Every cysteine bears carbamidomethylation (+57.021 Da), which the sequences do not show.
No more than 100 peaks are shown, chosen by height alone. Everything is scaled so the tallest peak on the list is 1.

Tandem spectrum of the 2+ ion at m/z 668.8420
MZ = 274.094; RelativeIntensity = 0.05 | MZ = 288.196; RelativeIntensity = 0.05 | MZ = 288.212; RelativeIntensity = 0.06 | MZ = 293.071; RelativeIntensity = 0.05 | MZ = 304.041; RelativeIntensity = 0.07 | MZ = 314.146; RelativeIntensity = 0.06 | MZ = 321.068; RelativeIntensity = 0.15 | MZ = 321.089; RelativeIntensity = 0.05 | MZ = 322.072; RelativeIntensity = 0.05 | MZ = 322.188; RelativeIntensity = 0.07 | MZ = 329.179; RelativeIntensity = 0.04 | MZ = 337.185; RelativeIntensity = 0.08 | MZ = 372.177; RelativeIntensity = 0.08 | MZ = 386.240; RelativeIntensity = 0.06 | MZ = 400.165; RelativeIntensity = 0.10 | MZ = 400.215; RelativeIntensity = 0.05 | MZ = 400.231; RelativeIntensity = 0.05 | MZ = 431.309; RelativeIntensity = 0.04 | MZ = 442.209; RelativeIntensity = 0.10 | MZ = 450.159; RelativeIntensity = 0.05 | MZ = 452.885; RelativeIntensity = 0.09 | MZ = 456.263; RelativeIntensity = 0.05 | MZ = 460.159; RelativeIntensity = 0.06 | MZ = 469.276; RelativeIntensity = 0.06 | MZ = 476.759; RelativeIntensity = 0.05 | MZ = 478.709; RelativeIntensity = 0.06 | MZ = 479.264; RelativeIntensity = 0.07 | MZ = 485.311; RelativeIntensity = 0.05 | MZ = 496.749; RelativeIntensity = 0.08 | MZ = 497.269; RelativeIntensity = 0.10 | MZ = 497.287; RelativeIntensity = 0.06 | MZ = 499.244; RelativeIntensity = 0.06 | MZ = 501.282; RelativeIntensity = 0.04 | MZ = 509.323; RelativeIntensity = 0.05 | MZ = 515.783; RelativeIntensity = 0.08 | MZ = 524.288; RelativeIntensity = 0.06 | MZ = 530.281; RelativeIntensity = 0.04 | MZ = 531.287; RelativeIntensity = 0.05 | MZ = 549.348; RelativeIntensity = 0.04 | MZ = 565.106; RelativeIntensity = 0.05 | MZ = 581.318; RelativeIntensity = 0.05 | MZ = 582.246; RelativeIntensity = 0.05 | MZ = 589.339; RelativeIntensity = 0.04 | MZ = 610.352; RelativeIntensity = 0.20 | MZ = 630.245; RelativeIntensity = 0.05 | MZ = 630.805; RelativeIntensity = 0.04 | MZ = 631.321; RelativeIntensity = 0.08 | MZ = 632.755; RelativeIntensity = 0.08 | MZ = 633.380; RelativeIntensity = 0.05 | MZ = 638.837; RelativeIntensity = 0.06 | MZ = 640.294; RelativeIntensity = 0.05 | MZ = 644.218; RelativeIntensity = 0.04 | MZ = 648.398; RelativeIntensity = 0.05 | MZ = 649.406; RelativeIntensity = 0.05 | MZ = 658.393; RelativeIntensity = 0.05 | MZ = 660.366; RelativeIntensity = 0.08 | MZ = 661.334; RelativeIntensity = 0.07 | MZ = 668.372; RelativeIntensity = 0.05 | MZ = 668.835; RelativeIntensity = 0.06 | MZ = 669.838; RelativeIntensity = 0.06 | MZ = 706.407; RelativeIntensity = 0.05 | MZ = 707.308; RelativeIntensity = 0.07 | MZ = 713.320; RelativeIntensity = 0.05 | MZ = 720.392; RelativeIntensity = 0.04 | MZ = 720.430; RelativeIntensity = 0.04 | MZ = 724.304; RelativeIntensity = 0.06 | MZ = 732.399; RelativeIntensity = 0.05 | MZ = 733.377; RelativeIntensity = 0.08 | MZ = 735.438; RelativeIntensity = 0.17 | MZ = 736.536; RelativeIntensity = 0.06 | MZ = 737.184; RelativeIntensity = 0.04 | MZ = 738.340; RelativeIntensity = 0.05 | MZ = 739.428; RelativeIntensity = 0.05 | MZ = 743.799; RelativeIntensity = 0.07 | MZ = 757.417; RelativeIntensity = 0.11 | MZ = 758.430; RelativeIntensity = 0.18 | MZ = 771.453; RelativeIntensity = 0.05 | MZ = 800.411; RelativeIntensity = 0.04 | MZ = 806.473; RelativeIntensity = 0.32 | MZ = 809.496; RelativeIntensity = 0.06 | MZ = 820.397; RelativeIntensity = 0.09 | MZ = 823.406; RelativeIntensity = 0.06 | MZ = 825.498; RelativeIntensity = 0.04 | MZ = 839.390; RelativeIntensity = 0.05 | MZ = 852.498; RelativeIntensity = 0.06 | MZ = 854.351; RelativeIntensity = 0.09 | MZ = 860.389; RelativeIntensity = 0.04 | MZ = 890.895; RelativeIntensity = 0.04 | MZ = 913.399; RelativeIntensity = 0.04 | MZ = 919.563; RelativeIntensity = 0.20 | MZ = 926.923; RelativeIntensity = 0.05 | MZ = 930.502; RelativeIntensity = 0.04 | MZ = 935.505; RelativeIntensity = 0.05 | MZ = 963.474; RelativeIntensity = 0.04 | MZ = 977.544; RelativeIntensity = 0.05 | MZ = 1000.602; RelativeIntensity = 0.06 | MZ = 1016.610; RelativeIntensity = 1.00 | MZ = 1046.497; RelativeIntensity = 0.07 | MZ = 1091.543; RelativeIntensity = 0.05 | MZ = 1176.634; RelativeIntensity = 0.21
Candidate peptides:
  CCPLASQIFLK (prob. 0.99)
Modifications: only the fixed ones
Calculated monoisotopic mass: 1335.6679 Da
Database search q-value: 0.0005
Neutral mass: 1335.669 Da
Identified fragments:
| m/z | ion |
|---|---|
| 293.07 | a2 |
| 321.07 | b2 |
| 322.07 | b2 isotope |
| 329.18 | int. SQI |
| 400.22 | int. LASQ |
| 442.21 | int. CPLA |
| 497.27 | int. PLASQ |
| 610.35 | int. PLASQI |
| 648.40 | y5 |
| 668.84 | parent++ |
| 735.44 | y6 |
| 806.47 | y7 |
| 919.56 | y8 |
| 1016.61 | y9 |
| 1176.63 | y10 |

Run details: Cleaved with trypsin. Acquired on timsTOF Pro.